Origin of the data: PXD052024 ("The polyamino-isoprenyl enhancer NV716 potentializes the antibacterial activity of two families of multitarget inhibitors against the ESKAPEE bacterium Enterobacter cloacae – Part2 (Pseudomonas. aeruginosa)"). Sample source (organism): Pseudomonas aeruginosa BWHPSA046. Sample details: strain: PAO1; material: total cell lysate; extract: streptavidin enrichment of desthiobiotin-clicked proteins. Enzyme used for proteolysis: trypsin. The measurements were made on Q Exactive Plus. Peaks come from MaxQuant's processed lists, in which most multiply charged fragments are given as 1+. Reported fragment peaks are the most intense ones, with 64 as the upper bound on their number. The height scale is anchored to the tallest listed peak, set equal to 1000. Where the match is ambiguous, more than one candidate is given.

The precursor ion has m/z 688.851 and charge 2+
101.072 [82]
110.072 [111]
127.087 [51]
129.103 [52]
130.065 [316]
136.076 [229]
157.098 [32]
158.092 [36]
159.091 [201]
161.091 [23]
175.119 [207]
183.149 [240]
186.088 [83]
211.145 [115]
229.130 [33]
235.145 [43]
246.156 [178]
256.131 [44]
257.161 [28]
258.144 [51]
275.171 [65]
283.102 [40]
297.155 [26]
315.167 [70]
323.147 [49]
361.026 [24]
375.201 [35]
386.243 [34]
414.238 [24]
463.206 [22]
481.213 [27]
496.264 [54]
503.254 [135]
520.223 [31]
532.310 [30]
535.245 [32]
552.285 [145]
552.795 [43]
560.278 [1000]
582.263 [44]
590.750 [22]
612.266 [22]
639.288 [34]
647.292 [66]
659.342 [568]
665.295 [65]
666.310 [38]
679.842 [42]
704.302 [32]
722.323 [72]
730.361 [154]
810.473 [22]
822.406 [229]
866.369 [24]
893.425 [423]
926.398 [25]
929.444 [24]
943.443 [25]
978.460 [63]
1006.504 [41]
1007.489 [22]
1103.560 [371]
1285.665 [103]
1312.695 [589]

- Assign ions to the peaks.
  * 175.119 = y1
* 496.264 = y4
* 730.361 = y6
* 893.425 = y7
* 1006.504 = y8
* 1103.560 = y9
* 552.285 = y9^2
* 158.092 = y1-NH3
* 256.131 = b3-H2O
* 679.842 = precursor-H2O^2
* 110.072 = immonium H
* 136.076 = immonium Y

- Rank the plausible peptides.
  SSVPIYAYSPHR 99%

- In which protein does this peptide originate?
  Pyruvate kinase (ALP65_00209, A0A3M5DP23), residues 425 to 436 (not unique: other genes encoding it, 1).

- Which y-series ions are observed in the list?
  y1, y4, y6, y7, y8 and y9.